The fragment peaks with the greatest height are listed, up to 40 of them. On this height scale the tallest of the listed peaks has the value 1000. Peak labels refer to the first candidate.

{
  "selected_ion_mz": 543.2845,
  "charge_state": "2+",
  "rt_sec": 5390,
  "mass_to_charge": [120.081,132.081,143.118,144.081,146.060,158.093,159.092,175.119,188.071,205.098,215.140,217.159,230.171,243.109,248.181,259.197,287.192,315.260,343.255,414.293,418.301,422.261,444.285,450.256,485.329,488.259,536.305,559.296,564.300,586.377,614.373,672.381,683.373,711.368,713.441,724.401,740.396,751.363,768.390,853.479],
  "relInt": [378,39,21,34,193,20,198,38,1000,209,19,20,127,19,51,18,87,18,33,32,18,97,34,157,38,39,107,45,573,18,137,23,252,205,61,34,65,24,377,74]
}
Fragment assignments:
564.300: b3
120.081: immonium F
768.390: b5
683.373: a4
205.098: y1
711.368: b4
159.092: immonium W
450.256: b2
230.171: whole tag
536.305: a3
422.261: a2
287.192: b1
740.396: a5
751.363: b5-NH3
259.197: a1
Shortlist:
1. [TMT6plex]-GYNFGLW	0.99
Molecular formula: C51[13C]4H73N10[15N]O12; Theoretical neutral mass: 1084.5545 Da; Matched intensity: 58%; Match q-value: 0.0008; Protein: Voltage-dependent anion-selective channel (porin, Q94920); Protein positions: 20-26; Protein's organism: Drosophila melanogaster; Measured neutral mass: 1084.554 Da; Stretches of unproven order: none

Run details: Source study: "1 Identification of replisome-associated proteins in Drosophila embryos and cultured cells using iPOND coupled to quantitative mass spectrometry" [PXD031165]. The specimen is from Drosophila melanogaster. Sample details: extract: iPOND streptavidin pull-down of EdU-labelled nascent chromatin; multiplexed conditions: EdU pulse and thymidine chase replicates. The peptides result from digestion with trypsin. The fragments were produced by HCD.